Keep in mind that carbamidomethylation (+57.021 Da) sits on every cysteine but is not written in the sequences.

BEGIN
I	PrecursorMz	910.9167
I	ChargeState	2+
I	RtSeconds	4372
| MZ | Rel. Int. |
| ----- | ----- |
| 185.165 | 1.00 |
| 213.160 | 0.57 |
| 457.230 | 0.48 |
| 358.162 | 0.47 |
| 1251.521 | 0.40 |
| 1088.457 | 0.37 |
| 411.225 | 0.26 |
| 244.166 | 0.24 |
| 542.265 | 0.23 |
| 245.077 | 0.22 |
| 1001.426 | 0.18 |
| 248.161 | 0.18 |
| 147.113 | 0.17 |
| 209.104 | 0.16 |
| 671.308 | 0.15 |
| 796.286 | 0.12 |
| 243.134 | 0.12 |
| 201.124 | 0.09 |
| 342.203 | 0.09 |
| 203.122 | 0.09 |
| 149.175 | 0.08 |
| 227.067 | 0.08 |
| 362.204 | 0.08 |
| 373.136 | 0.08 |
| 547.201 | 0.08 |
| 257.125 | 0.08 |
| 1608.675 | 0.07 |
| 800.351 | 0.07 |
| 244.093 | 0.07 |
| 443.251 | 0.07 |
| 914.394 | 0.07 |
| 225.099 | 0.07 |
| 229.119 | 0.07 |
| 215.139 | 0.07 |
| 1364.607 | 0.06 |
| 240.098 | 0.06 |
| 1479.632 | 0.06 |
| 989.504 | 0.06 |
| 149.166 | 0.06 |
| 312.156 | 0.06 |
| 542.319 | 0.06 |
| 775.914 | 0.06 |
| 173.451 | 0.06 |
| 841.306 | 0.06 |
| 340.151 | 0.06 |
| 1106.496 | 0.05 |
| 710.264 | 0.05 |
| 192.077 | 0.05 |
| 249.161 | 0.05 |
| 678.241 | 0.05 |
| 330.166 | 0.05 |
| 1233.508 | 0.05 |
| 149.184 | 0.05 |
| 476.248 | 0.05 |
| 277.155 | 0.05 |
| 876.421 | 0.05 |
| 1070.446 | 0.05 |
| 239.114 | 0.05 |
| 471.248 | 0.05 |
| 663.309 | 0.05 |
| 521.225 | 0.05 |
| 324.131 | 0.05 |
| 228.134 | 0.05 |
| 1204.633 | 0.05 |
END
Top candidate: VIEDIYSSNEEMYTK
ID confidence: almost certain
Modified residues: none | Elemental formula: C79H121N17O30S | Mass error: +0.1 ppm | Matched intensity: 73% | Bond coverage: 13 of 14 | Source protein: ABC transporter, solute-binding protein (potD, D5RAM6) | Location: 51-65 | Organism: Fusobacterium nucleatum | Residues whose order the peaks leave open: V1-I2
Marked peaks:
185.165 a2
213.160 b2
457.230 b4
358.162 int IED
1251.521 y10
1088.457 y9
411.225 y3
542.265 y4
245.077 int ED
1001.426 y8
248.161 y2
147.113 y1
671.308 y5
243.134 int IE
201.124 int DI-CO
342.203 b3
227.067 int ED-H2O
373.136 int NEE
1608.675 y13
800.351 y6
244.093 int NE
914.394 y7
229.119 int DI
215.139 int IE-CO
1364.607 y11
1479.632 y12
340.151 int IED-H2O
249.161 int IY-CO
1233.508 y10-H2O
277.155 int IY
1070.446 y9-H2O
471.248 int IEDI
521.225 int EDIY

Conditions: The sample comes from Fusobacterium nucleatum subsp. nucleatum ATCC 23726. The peptides result from digestion with trypsin. MS/MS on Orbitrap Fusion, fragmentation by HCD.